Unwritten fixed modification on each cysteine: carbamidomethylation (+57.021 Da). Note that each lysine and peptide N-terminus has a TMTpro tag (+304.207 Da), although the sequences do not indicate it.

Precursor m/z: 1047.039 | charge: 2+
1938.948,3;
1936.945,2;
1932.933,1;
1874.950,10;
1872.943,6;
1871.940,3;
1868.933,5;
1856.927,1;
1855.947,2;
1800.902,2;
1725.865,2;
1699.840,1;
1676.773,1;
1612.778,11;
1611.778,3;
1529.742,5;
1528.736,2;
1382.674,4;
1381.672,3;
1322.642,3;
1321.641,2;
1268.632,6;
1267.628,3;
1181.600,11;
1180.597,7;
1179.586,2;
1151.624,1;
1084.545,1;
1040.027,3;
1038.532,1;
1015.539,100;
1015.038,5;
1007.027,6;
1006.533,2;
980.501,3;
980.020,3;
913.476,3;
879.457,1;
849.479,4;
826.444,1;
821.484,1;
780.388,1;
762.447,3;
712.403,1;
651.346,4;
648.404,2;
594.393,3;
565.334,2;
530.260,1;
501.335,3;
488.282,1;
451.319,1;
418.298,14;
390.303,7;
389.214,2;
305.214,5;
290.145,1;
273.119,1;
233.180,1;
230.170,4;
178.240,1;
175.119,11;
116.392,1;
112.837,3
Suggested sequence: LM[Oxidation]FNSPGFVEYVVDR
ID confidence: near certain, 99%
Molecular formula: C90[13C]7H146N20[15N]2O27S | Calculated mass: 2092.0624 Da | Share of listed intensity explained: 31% | Backbone bonds with an ion: 12 of 14 | From protein: 26S proteasome non-ATPase regulatory subunit 5 (PSMD5, Q16401) | Organism: Homo sapiens | Measured neutral mass: 2092.063 Da
Labelled peaks:
1938.948,3 (?);
1936.945,2 (?);
1932.933,1 (?);
1874.950,10 (?);
1872.943,6 (?);
1871.940,3 (?);
1868.933,5 (?);
1856.927,1 (?);
1855.947,2 (?);
1800.902,2 (?);
1725.865,2 (?);
1699.840,1 (?);
1676.773,1 (?);
1612.778,11 (?);
1611.778,3 (y14-CH4SO);
1529.742,5 (?);
1528.736,2 (y13);
1382.674,4 (y12 13C);
1381.672,3 (y12);
1322.642,3 (?);
1321.641,2 (?);
1268.632,6 (?);
1267.628,3 (y11);
1181.600,11 (?);
1180.597,7 (y10);
1179.586,2 (?);
1151.624,1 (?);
1084.545,1 (?);
1040.027,3 (?);
1038.532,1 (prec-NH3++);
1015.539,100 (?);
1015.038,5 (prec-CH4SO++);
1007.027,6 (?);
1006.533,2 (?);
980.501,3 (?);
980.020,3 (?);
913.476,3 (b5);
879.457,1 (y7);
849.479,4 (b5-CH4SO);
826.444,1 (b4);
821.484,1 (?);
780.388,1 (y6);
762.447,3 (b4-CH4SO);
712.403,1 (b3);
651.346,4 (y5);
648.404,2 (b3-CH4SO);
594.393,3 (?);
565.334,2 (b2);
530.260,1 (int(PGFVE));
501.335,3 (b2-CH4SO);
488.282,1 (y4);
451.319,1 (?);
418.298,14 (b1);
390.303,7 (a1);
389.214,2 (y3);
305.214,5 (tag ion);
290.145,1 (y2);
273.119,1 (y2-NH3);
233.180,1 (?);
230.170,4 (?);
178.240,1 (?);
175.119,11 (y1);
116.392,1 (?);
112.837,3 (?)

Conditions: Sample: Homo sapiens. Cell pellets lysed in NP-40 buffer with protease and phosphatase inhibitors; 50 µg protein trypsin-digested, TMTpro labelled, fractionated, and analysed on an Orbitrap Fusion Lumos with MS2 acquisition. Sample conditions: strain: GSC456; material: glioblastoma stem cells; health: glioblastoma; fraction: 04. The peptides come from proteins digested with trypsin. Spectra from Orbitrap Fusion Lumos, fragmentation method HCD.